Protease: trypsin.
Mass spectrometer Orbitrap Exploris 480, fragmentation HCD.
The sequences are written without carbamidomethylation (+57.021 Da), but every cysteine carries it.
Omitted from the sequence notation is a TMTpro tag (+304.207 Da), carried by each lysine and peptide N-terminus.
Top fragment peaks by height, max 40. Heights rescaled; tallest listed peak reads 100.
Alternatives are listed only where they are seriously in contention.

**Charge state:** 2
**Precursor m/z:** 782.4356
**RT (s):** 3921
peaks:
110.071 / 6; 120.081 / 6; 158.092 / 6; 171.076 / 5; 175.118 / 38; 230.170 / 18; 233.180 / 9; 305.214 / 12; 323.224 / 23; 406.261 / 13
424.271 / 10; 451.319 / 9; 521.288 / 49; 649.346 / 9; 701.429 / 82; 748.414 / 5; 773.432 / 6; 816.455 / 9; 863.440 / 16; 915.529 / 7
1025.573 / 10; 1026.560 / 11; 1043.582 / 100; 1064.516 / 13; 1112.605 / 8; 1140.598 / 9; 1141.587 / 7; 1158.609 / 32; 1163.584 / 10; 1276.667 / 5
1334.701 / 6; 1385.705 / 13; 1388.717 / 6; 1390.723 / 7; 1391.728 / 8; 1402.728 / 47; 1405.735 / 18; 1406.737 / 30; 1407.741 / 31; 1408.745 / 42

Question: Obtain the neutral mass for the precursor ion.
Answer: Neutral mass: 1562.857 Da; formula: (m/z − 1.00728) × 2.

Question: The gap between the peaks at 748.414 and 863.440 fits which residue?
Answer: Gap of 115.026 observed, consistent with residue mass 115.027 for asparagine (N) with deamidation.

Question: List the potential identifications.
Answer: TN[+0.9840]QVN[+0.9840]SGGVLLR 99%

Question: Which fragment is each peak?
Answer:
y1-NH3+ 158.09
y1+ 175.12
intact tag 305.21
b1+ 406.26
b2+ 521.29
b3+ 649.35
y7+ 701.43
b4+ 748.41
prec-H2O++ 773.43
y8+ 816.46
b5+ 863.44
y9+ 915.53
y10-H2O+ 1025.57
y10-NH3+ 1026.56
y10+ 1043.58
b8+ 1064.52
y11-H2O+ 1140.60
y11-NH3+ 1141.59
y11+ 1158.61
b9+ 1163.58
b10+ 1276.67

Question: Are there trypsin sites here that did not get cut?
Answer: None were missed.

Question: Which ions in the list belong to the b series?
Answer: b1, b2, b3, b4, b5, b8, b9 and b10.

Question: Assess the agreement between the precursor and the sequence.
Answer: The calculated m/z comes out at 782.4367, for an error of -1.4 ppm.